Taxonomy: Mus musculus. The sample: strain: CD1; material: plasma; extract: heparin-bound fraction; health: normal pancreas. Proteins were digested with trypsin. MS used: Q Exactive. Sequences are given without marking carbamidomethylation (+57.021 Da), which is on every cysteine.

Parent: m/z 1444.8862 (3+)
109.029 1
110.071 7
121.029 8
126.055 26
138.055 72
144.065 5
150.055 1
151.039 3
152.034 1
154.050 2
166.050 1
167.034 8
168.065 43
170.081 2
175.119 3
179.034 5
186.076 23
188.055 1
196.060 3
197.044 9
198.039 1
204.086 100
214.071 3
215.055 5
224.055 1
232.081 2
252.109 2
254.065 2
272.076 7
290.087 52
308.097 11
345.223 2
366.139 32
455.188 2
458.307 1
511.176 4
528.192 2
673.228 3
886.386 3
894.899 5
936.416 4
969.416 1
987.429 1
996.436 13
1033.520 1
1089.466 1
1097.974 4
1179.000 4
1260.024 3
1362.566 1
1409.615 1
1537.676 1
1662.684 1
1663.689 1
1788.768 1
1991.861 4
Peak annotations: 110.07 = imm(H), 138.06 = HexNAc fragment, 144.07 = HexNAc fragment, 168.07 = HexNAc-2H2O, 175.12 = y1+, 186.08 = HexNAc-H2O, 204.09 = HexNAc, 252.11 = b2+, 290.09 = NeuGc-H2O, 308.10 = NeuGc, 345.22 = y3+, 366.14 = HexHexNAc, 458.31 = y4+, 528.19 = Hex2HexNAc, 894.90 = Y0++, 996.44 = Y1++, 1033.52 = y8+, 1097.97 = Y2++, 1179.00 = Y3++, 1260.02 = Y4++, 1409.62 = y11+, 1537.68 = y12+, 1788.77 = Y0+, 1991.86 = Y1+
Shortlist:
* HN[Glycan:HexNAc4Hex5NeuGc3]QSCEWCQTLAVR 90%
Modified residues: an N-glycan of composition HexNAc4Hex5NeuGc3 on N2
Mass error: +0.2 ppm
Intensity explained: 77%
Protein match: Coagulation factor XII (F12, Q80YC5)
Neutral mass: 4331.637 Da